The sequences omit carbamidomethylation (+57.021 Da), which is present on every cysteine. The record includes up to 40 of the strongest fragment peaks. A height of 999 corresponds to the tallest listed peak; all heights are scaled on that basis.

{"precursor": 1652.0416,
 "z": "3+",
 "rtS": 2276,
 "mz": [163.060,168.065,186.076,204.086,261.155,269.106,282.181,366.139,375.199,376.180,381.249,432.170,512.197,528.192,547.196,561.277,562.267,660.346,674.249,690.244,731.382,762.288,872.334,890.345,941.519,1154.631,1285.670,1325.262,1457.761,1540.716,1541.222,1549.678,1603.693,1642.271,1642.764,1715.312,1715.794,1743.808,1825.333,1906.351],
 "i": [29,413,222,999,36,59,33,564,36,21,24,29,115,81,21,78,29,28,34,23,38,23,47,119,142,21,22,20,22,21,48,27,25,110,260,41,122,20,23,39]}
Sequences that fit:
1. MHYDQSQPPYYNVTAMNVPIAVWNGGK, glycosylated (about 1874 Da of glycan, composition uncertain) (prob. 90%)
Observed mass: 4953.103 Da
Fragment ions: 168.065: ox HexNAc-2H2O | 186.076: ox HexNAc-H2O | 204.086: ox HexNAc | 261.155: y3 | 269.106: b2 | 282.181: internal PIA | 366.139: ox HexHexNAc | 375.199: y4 | 381.249: internal VPIA | 432.170: b3 | 512.197: ox HexHexNAcFuc | 528.192: ox Hex2HexNAc | 547.196: b4 | 561.277: y5 | 660.346: y6 | 731.382: y7 | 762.288: b6 | 872.334: b7-18 | 890.345: b7 | 941.519: y9 | 1154.631: y11 | 1285.670: y12 | 1457.761: y14 | 1540.716: Y0^2+ | 1541.222: Y0^2+ 13C | 1642.271: Y1^2+ | 1642.764: Y1^2+ 13C | 1743.808: Y2^2+

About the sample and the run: The digesting enzyme was trypsin. For these spectra the fragmentation method was HCD.